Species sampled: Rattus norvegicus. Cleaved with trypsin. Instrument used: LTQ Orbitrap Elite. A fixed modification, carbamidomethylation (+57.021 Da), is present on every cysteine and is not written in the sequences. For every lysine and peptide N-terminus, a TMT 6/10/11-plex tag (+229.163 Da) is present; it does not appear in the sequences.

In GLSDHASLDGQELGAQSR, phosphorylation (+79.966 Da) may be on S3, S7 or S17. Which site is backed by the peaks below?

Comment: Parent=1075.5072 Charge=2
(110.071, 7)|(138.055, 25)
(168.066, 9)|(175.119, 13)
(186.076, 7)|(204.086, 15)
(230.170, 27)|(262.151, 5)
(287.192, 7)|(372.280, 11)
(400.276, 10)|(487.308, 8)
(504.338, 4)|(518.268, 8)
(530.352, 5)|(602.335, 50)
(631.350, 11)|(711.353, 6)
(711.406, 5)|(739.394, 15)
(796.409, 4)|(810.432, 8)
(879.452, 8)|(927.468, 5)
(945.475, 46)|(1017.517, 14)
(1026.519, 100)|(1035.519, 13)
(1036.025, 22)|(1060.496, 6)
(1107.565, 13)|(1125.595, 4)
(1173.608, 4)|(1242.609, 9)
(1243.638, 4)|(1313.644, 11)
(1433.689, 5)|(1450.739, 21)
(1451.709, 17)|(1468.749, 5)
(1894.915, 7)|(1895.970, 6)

The site is S7, that is, GLSDHAS[Phospho]LDGQELGAQSR. Placement on S7 fits b3 at 487.308, b4 at 602.335 and b5 at 739.394; placement on S3 does not. Checked against y5 at 518.268, y6 at 631.350 and y9 at 945.475: S7 fits, no fit for S17.

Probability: 0.99
Marked peaks: precursor-H3PO4 2+ = 1026.519, b4 = 602.335, y9 = 945.475, intact tag = 230.170, b5 = 739.394, b9-H3PO4 = 1107.565, y1 = 175.119, y13-H3PO4 = 1313.644, a2 = 372.280, y6 = 631.350, b2 = 400.276, y12-H3PO4 = 1242.609, b3 = 487.308, y5 = 518.268, b7-H3PO4 = 879.452, b6 = 810.432, b1 = 287.192, H immonium = 110.071, b12-H3PO4 2+ = 711.353, y10 = 1060.496, y2 = 262.151, y9-H2O = 927.468